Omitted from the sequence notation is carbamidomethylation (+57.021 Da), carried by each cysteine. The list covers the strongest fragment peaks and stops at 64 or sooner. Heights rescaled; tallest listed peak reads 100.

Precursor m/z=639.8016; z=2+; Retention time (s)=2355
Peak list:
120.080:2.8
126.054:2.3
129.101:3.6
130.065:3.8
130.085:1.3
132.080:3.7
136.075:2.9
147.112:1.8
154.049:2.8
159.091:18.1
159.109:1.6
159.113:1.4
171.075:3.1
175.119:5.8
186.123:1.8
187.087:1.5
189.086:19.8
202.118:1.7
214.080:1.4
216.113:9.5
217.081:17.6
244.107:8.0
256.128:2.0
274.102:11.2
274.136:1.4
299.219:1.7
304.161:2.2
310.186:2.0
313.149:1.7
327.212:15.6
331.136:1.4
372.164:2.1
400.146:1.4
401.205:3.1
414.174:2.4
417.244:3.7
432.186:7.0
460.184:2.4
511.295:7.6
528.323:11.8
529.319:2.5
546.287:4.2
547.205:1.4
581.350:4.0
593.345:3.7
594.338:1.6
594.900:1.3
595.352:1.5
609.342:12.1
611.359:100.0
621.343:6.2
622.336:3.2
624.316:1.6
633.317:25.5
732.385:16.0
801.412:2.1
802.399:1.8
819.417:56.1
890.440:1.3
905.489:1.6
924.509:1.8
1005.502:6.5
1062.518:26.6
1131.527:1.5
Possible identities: {"SEGWSVSELER": "99%"}
Modifications: none | Calculated mass: 1277.5888 Da | Precursor error: -0.1 ppm | Explained intensity: 52% | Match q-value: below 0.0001 | Order not fixed by the main ion series: S1-E2
Fragment matches:
ion	m/z
W immonium	159.091
y1	175.119
a2	189.086
GW-28 internal	216.113
b2	217.081
GW internal	244.107
SVS-18 internal	256.128
b3	274.102
SVS internal	274.136
y2	304.161
GWS internal	331.136
y7-18(2+)	401.205
y3	417.244
a4	432.186
b4	460.184
y4	546.287
y5	633.317
y6	732.385
y7-18	801.412
y7-17	802.399
y7	819.417
y8	1005.502
y9	1062.518

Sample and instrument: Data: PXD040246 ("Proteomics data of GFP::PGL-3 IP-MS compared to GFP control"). Species of origin: Caenorhabditis elegans. Conditions of this sample: material: embryos; treatment: heat stress (26 °C); extract: GFP-Trap immunoprecipitation. Proteins were proteolysed with trypsin. The mass spectrometer used was Orbitrap Exploris 480, with HCD as the fragmentation method.